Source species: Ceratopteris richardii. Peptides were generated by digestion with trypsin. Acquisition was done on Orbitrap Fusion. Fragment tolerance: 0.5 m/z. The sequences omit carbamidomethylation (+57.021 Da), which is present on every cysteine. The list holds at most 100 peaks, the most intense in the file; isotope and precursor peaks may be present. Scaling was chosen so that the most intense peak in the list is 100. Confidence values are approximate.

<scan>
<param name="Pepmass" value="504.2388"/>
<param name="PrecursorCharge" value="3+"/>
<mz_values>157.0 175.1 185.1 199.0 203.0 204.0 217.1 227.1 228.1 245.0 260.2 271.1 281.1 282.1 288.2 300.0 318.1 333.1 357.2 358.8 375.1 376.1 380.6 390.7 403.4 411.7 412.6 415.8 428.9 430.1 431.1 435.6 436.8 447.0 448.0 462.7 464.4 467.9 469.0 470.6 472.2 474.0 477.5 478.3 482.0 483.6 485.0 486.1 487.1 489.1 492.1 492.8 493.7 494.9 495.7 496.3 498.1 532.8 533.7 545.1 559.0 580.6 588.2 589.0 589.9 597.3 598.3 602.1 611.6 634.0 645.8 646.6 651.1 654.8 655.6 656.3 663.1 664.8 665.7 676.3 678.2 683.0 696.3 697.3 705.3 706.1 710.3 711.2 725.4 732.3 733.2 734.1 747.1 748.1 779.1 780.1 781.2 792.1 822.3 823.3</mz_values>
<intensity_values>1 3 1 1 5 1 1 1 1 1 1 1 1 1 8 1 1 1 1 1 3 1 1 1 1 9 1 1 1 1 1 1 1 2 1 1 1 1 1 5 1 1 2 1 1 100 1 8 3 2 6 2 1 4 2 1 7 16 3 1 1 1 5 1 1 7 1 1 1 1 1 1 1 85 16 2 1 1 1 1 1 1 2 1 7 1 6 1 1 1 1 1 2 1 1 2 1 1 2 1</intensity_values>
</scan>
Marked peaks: 175.1 = a(2), 203.0 = b(2), 494.9 = b(9)-H2O++, 532.8 = y(10)++, 597.3 = y(11)++, 654.8 = y(12)++, 696.3 = y(13)-H2O++, 705.3 = y(13)++
Match: TTDEPPHVEGDSVK (0.90)
Theoretical neutral mass: 1509.6947 Da
Backbone bonds with an ion: 4 of 13
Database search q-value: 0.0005
Taxon: Ceratopteris richardii
Order not shown by the fragments: P5-K14